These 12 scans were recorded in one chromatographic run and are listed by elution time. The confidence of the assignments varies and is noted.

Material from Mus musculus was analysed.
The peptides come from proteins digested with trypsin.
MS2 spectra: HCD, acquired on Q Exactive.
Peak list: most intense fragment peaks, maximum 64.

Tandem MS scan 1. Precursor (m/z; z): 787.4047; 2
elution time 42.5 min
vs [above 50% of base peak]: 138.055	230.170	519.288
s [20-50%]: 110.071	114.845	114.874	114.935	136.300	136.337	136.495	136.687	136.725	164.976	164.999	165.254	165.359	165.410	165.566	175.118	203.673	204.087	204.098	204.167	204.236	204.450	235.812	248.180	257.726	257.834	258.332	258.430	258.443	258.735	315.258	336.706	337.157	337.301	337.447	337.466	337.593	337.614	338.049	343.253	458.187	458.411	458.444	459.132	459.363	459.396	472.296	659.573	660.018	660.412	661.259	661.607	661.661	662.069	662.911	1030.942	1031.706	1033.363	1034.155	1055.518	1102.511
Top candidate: [TMT6plex]-IEHTETDAVSSR (90%)
Explained intensity: 19%
Backbone bonds with an ion: 4 of 11
Precursor neutral mass: 1572.795 Da
What each peak is: 230.170 tag ion; 519.288 y5+; 472.296 b2+; 1055.518 b7+; 175.118 y1+; 343.253 b1+; 315.258 a1+; 110.071 H immonium; 1102.511 y10+

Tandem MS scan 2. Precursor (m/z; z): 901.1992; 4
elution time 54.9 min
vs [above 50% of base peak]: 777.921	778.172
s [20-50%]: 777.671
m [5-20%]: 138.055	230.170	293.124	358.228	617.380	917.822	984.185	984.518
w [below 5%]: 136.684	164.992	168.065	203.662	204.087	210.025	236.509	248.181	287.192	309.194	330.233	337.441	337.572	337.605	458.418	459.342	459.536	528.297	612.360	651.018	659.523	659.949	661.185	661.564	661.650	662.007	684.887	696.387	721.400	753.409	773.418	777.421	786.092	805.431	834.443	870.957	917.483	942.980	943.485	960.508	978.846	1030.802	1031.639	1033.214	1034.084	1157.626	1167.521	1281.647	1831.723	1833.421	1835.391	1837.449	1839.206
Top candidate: unknown
Precursor neutral mass: 3600.768 Da

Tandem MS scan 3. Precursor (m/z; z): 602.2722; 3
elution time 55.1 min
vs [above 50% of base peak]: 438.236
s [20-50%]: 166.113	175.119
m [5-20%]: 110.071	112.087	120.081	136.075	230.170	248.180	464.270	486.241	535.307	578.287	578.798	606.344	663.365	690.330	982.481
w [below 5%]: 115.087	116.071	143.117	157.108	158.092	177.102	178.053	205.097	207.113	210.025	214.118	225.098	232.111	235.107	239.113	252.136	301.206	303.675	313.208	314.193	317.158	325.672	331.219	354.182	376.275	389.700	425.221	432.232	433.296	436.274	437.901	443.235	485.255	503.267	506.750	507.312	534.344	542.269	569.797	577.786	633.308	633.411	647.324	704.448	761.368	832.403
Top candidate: none found
Precursor neutral mass: 1803.795 Da

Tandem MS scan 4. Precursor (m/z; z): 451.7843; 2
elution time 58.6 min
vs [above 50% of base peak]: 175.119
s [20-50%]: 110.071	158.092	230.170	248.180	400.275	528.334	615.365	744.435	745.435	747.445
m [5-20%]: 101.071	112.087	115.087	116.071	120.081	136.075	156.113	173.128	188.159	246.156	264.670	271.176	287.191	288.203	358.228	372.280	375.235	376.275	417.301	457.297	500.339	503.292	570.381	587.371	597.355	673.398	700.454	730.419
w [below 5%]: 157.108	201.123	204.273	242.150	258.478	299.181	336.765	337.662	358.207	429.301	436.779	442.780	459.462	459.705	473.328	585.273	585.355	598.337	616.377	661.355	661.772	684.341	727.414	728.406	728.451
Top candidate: [TMT6plex]-GLAGSLR (55%)
Precursor neutral mass: 901.554 Da
What each peak is: 175.119 y1+; 615.365 b5+; 528.334 b4+; 230.170 tag ion; 158.092 y1-NH3+; 400.275 b2+; 597.355 b5-H2O+; 112.087 R-NH3 immonium; 287.191 b1+; 587.371 a5+; 700.454 a6+; 372.280 a2+; 173.128 internal SL-CO; 500.339 a4+; 271.176 y2-NH3+; 288.203 y2+; 375.235 y3+; 503.292 y5+; 616.377 y6+; 201.123 internal SL; 442.780 parent-H2O++; 157.108 y1-H2O+; 728.451 b6+; 242.150 internal LAG; 358.207 y3-NH3+

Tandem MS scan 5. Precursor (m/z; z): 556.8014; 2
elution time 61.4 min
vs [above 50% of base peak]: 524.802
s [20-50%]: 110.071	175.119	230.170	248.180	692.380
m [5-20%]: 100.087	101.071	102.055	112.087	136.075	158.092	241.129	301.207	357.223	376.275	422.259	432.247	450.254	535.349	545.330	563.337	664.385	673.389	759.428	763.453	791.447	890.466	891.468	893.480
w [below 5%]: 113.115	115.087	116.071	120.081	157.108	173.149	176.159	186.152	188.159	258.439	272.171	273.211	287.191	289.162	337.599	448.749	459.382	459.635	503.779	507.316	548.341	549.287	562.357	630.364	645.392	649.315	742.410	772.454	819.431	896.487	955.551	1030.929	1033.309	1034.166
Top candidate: [TMT6plex]-GYIEVM[Oxidation]R (80%)
Precursor neutral mass: 1111.588 Da
What each peak is: 524.802 parent-CH4SO++; 230.170 tag ion; 175.119 y1+; 692.380 b4+; 563.337 b3+; 763.453 a5+; 432.247 b2-H2O+; 450.254 b2+; 545.330 b3-H2O+; 158.092 y1-NH3+; 112.087 R-NH3 immonium; 791.447 b5+; 102.055 E immonium; 357.223 y3-CH4SO+; 136.075 Y immonium; 664.385 a4+; 422.259 a2+; 287.191 b1+; 157.108 y1-H2O+

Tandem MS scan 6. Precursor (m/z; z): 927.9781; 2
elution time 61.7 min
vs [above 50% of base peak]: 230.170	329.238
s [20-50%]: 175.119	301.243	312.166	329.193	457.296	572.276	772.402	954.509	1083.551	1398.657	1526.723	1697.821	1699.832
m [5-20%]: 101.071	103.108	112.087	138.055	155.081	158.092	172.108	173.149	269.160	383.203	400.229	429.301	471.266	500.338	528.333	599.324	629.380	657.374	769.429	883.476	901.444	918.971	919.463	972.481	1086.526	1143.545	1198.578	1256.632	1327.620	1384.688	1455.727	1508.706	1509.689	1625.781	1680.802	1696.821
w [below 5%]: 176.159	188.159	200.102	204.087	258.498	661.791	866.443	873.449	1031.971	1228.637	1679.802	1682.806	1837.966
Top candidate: [TMT6plex]-VQAEDEANGLQAAPGR (99%)
Explained intensity: 83%
Backbone bonds with an ion: 14 of 15
Precursor neutral mass: 1853.942 Da
What each peak is: 230.170 tag ion; 329.238 b1+; 1083.551 y11+; 301.243 a1+; 457.296 b2+; 772.402 b5+; 329.193 y3+; 312.166 y3-NH3+; 1526.723 y15+; 1398.657 y14+; 954.509 y10+; 175.119 y1+; 901.444 b6+; 1198.578 y12+; 1143.545 b9+; 1509.689 y15-NH3+; 919.463 parent-NH3++; 400.229 y4+; 657.374 b4+; 972.481 b7+; 528.333 b3+; 1327.620 y13+; 1256.632 b10+; 471.266 y5+; 769.429 y8+; 172.108 internal QA-CO; 1508.706 y15-H2O+; 1384.688 b11+; 883.476 y9+; 918.971 parent-H2O++; 1455.727 b12+; 383.203 y4-NH3+; 1086.526 b8+; 101.071 Q immonium; 500.338 a3+; 112.087 R-NH3 immonium; 629.380 a4+; 599.324 y6+; 155.081 internal PG; 158.092 y1-NH3+; 429.301 a2+; 200.102 internal QA; 1228.637 a10+; 866.443 y9-NH3+; 873.449 a6+

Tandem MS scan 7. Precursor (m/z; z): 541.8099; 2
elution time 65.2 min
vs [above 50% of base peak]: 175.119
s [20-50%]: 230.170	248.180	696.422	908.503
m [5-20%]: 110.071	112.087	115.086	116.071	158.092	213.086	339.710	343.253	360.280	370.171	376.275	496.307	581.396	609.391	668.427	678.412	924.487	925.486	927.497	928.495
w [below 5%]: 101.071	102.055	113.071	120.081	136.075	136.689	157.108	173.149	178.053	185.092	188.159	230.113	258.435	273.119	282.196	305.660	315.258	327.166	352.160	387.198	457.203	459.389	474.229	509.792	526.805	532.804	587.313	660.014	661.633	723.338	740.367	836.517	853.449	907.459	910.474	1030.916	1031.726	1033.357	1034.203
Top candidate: not identified
Precursor neutral mass: 1081.605 Da

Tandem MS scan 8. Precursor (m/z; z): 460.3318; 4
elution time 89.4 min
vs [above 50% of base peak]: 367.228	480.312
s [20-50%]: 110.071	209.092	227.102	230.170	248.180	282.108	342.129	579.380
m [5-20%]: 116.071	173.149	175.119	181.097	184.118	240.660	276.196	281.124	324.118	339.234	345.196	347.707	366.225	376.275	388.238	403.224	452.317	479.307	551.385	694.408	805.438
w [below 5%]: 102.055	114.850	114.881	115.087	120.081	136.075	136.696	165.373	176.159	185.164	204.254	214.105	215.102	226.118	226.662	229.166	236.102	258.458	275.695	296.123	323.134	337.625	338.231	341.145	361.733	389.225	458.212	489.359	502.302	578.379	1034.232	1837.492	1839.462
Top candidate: unassigned
Precursor neutral mass: 1837.298 Da

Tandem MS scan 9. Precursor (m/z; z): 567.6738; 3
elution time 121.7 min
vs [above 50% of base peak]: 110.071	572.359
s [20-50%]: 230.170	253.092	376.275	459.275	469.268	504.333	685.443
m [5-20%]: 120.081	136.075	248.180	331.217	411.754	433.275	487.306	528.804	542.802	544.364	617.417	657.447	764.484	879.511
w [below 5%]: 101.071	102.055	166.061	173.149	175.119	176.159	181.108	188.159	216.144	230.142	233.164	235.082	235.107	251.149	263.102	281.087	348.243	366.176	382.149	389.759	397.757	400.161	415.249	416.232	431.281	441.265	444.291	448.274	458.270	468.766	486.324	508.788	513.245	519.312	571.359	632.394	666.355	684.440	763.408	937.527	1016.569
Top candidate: [TMT6plex]-TQIIHDFLQK[TMT6plex] (99%)
Explained intensity: 86%
Backbone bonds with an ion: 9 of 9
Precursor neutral mass: 1700.000 Da
What each peak is: 110.071 H immonium; 572.359 b3+; 685.443 b4+; 459.275 b2+; 469.268 b6++; 230.170 tag ion; 504.333 y2+; 376.275 y1+; 253.092 internal HD; 617.417 y3+; 544.364 a3+; 764.484 y4+; 879.511 y5+; 411.754 b5++; 487.306 y2-NH3+; 120.081 F immonium; 331.217 b1+; 657.447 a4+; 542.802 b7++; 366.176 internal IHD; 1016.569 y6+; 400.161 internal HDF; 235.107 internal DF-CO; 486.324 y2-H2O+; 263.102 internal DF; 441.265 b2-H2O+; 431.281 a2+; 937.527 b6+; 251.149 internal IH; 101.071 Q immonium; 508.788 y6++; 513.245 internal IHDF

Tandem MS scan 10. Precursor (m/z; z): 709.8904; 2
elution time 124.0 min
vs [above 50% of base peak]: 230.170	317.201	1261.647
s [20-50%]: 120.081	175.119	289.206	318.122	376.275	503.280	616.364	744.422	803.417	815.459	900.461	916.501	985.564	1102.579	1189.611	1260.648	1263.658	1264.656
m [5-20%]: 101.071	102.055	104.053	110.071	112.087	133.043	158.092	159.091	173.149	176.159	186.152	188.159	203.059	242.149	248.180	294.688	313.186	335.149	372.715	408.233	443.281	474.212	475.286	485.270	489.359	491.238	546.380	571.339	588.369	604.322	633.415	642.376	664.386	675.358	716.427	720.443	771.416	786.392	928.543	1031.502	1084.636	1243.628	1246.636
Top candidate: [TMT6plex]-SWIQALGVC[Carbamidomethyl]R (99%)
Explained intensity: 60%
Backbone bonds with an ion: 9 of 9
Precursor neutral mass: 1417.766 Da
What each peak is: 230.170 tag ion; 317.201 b1+; 175.119 y1+; 503.280 b2+; 744.422 b4+; 815.459 b5+; 318.122 y2-NH3+; 985.564 b7+; 616.364 b3+; 803.417 y7+; 916.501 y8+; 1102.579 y9+; 289.206 a1+; 475.286 a2+; 675.358 y6+; 133.043 C(cam) immonium; 928.543 b6+; 491.238 y4+; 158.092 y1-NH3+; 159.091 W immonium; 604.322 y5+; 588.369 a3+; 112.087 R-NH3 immonium; 242.149 internal IQ; 474.212 y4-NH3+; 335.149 y2+; 313.186 internal IQA; 786.392 y7-NH3+; 485.270 b2-H2O+; 1084.636 b8+; 101.071 Q immonium; 716.427 a4+
Probable second peptide in the scan: [TMT6plex]-NVQAEEMVEFSSGLK[TMT6plex]/3 at m/z 709.37, with 376.275 y1+; 443.281 b2+; 489.359 y2+; 546.380 y3+; 571.339 b3+; 633.415 y4+; 642.376 b4+; 720.443 y5+; 771.416 b5+; 900.461 b6+; 1031.502 b7+

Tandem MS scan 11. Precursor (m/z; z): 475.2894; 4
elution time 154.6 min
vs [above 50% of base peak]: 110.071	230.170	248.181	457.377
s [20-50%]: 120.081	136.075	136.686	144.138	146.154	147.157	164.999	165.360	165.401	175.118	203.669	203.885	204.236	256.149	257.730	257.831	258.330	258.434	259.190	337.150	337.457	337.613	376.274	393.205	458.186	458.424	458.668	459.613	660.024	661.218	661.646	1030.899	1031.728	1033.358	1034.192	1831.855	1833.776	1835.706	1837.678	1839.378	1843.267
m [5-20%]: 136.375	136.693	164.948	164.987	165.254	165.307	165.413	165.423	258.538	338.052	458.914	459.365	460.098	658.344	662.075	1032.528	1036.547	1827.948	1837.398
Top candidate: unknown
Precursor neutral mass: 1897.128 Da

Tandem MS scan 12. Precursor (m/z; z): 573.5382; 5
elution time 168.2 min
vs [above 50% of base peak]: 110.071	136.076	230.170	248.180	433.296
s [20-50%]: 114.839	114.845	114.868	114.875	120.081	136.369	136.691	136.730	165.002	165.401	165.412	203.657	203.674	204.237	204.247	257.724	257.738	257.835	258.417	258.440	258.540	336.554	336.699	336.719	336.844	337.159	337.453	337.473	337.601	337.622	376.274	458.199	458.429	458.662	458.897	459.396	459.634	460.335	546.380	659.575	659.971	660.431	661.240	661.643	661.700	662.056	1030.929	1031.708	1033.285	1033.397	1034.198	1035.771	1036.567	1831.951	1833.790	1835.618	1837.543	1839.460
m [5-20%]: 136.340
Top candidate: no confident match
Precursor neutral mass: 2862.655 Da